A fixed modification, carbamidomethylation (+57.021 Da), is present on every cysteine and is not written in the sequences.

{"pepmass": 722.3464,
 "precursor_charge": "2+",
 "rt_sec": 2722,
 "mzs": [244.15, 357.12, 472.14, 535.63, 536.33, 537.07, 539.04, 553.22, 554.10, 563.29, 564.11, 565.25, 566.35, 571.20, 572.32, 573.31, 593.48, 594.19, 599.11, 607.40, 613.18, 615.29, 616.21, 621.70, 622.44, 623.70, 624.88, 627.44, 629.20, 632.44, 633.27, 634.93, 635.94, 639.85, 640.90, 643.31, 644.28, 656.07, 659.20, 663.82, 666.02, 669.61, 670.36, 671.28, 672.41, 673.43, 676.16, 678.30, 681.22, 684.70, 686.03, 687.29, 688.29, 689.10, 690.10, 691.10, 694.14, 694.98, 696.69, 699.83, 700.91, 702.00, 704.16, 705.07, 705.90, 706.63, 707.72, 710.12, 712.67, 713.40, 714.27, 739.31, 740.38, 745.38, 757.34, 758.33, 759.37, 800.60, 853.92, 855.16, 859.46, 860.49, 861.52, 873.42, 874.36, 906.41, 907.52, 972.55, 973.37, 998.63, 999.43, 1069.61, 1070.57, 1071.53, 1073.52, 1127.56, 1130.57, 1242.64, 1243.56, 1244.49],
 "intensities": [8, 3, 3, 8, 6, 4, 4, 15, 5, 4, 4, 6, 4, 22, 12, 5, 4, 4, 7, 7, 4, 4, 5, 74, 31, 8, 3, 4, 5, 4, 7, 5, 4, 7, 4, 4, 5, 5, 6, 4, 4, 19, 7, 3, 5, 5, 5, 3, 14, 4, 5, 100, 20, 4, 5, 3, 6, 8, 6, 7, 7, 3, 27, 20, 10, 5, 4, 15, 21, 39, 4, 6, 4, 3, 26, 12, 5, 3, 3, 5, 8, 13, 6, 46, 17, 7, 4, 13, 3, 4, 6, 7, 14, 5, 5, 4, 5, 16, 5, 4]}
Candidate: DPTGTVWPADTQR
Conf.: 0.99
Alternative assignments: n/a
Modifications: none
Molecular formula: C62H94N18O22
Matched intensity: 35%
Cleavages seen: 5 of 12
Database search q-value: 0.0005
Measured neutral mass: 1442.678 Da
Stretches of unproven order: D1-T3, P8-R13
Annotated peaks: 472.14 = b5 | 553.22 = b6-H2O | 554.10 = b6-H2O isotope | 571.20 = b6 | 687.29 = y6 | 688.29 = y6 isotope | 713.40 = p-H2O++ | 739.31 = b7-H2O | 740.38 = b7-H2O isotope | 757.34 = b7 | 758.33 = b7 isotope | 873.42 = y7 | 874.36 = y7 isotope | 972.55 = y8 | 973.37 = y8 isotope | 1073.52 = y9 | 1130.57 = y10

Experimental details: Digestion enzyme: trypsin. Fragmentation type: CID. Fragment masses are of low resolution, good to about 0.5 m/z.